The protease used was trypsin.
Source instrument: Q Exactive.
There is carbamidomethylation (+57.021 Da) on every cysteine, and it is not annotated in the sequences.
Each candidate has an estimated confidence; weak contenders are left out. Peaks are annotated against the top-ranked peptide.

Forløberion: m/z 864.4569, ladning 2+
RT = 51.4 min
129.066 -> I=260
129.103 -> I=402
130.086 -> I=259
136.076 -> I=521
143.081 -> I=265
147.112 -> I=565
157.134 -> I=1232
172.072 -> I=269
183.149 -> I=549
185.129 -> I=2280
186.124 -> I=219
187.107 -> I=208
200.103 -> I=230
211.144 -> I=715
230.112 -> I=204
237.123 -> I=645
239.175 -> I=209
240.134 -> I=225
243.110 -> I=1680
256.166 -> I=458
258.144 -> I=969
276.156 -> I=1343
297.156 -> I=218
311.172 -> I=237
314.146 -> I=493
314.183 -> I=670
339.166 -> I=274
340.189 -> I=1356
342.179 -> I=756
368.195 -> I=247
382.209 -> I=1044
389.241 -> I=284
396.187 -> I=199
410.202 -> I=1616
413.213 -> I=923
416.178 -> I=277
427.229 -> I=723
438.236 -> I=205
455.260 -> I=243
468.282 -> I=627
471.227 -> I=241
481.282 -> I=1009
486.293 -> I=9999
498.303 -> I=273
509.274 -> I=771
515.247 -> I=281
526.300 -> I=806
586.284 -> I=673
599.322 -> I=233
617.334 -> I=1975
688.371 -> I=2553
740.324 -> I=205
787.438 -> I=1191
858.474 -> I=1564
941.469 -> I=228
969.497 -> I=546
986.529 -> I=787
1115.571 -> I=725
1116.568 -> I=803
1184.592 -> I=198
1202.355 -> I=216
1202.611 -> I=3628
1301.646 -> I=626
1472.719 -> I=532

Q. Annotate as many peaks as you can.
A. 147.112 -> y1; 276.156 -> y2; 389.241 -> y3; 486.293 -> y4; 617.334 -> y5; 688.371 -> y6; 787.438 -> y7; 858.474 -> y8; 986.529 -> y9; 1115.571 -> y10; 1202.611 -> y11; 185.129 -> b2; 256.166 -> b3; 427.229 -> b5; 526.300 -> b6; 941.469 -> b10; 129.103 -> y1-H2O; 130.086 -> y1-NH3; 258.144 -> y2-H2O; 468.282 -> y4-H2O; 599.322 -> y5-H2O; 969.497 -> y9-NH3; 1184.592 -> y11-H2O; 410.202 -> b5-NH3; 509.274 -> b6-NH3; 157.134 -> a2; 498.303 -> a6; 129.066 -> internal AG; 143.081 -> internal AA; 172.072 -> internal GN; 183.149 -> internal PL-CO; 187.107 -> internal VS; 200.103 -> internal QA; 211.144 -> internal PL; 243.110 -> internal AGN; 314.146 -> internal AAGN; 340.189 -> internal PLE; 342.179 -> internal AGNV; 416.178 -> internal SEQA; 471.227 -> internal MPLE; 1116.568 -> y10 13C

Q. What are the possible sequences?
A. LAAGNVSEQAVAMPLEK (99%)

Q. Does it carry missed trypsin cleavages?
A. Missed cleavages: none.

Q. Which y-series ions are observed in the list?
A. y1, y2, y3, y4, y5, y6, y7, y8, y9, y10 and y11.

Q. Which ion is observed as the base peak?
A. The signal at m/z 486.293 corresponds to y4, namely the last 4 residues (PLEK), charge 1+.